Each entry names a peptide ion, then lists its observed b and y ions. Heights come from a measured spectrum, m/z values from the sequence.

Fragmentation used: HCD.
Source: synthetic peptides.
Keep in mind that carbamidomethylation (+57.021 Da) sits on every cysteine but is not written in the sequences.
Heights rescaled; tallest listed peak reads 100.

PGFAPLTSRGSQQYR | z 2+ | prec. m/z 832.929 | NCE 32
-----
m=155.081 h=43 b2
m=175.119 h=63 y1
m=302.150 h=100 b3
m=338.182 h=10 y2
m=373.187 h=65 b4
m=466.241 h=5 y3
m=470.240 h=8 b5
m=583.324 h=5 b6
m=594.299 h=4 y4
m=646.839 h=28 y11++
m=664.341 h=6 b13++
m=681.331 h=4 y5
m=682.357 h=12 y12++
m=738.353 h=26 y6
m=755.892 h=9 y13++
m=784.402 h=6 y14++
m=927.505 h=10 b9
m=981.486 h=4 y8
m=1195.618 h=6 y10
m=1292.671 h=5 y11
m=1327.675 h=4 b13
m=1490.739 h=6 b14
-----

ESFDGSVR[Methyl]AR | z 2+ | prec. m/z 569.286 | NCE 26
-----
m=175.119 h=5 y1
m=217.082 h=1 b2
m=246.156 h=2 y2
m=330.201 h=100 y6++
m=387.714 h=2 y7++
m=461.249 h=3 y8++
m=504.765 h=18 y9++
m=659.395 h=3 y6
m=892.416 h=2 b8
m=963.453 h=3 b9
-----

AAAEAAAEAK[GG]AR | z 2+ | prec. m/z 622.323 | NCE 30
-----
m=143.081 h=25 b2
m=175.119 h=8 y1
m=214.119 h=32 b3
m=246.156 h=11 y2
m=343.161 h=44 b4
m=414.198 h=30 b5
m=485.235 h=20 b6
m=488.294 h=19 y3
m=551.286 h=10 y10++
m=556.273 h=9 b7
m=559.331 h=37 y4
m=685.315 h=6 b8
m=688.374 h=48 y5
m=759.411 h=100 y6
m=830.448 h=99 y7
m=901.485 h=84 y8
m=1030.528 h=22 y9
m=1101.565 h=10 y10
-----